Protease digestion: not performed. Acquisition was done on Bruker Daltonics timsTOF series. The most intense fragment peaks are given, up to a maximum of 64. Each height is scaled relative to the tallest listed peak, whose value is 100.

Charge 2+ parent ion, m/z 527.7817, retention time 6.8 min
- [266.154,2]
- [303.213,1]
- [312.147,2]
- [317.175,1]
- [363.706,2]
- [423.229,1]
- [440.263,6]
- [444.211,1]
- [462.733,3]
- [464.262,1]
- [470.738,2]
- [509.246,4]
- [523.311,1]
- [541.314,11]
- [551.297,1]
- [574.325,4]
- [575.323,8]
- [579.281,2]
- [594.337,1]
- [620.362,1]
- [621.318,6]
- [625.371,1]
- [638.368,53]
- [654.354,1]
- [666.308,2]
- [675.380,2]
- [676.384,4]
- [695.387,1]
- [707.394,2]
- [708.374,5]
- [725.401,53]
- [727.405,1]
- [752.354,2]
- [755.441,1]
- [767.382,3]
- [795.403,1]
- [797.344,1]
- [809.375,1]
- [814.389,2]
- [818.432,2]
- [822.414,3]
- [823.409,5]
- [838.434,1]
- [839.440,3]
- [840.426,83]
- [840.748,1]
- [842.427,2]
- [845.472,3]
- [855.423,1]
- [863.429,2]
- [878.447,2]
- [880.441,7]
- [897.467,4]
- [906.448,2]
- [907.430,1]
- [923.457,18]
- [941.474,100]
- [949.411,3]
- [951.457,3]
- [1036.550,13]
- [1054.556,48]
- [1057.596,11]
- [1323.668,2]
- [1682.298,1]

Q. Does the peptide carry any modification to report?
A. No.

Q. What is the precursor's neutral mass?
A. First m/z − 1.00728, then × 2: 1053.549 Da.

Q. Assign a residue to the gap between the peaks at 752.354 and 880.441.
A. Measured gap 128.087 versus residue mass 128.095: a match to lysine (K).

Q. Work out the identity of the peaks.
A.
y2 303.213
y3 440.263
y4 541.314
y5 638.368
y6 725.401
y7 840.426
y8 941.474
b7 752.354
b8 880.441
y4-H2O 523.311
y5-H2O 620.362
y6-H2O 707.394
y6-NH3 708.374
y7-H2O 822.414
y7-NH3 823.409
y8-H2O 923.457
y8-NH3++ 462.733
b3-H2O 312.147
b8-NH3 863.429
precursor 1054.556
int(HK) 266.154
int(PTHK) 464.262

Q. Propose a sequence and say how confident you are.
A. ITDSPTHKR
ID confidence: 0.99

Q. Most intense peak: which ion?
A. The annotation at m/z 941.474 is y8, which stands for the last 8 residues (TDSPTHKR), charge 1+.

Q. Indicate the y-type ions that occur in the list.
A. y2, y3, y4, y5, y6, y7 and y8.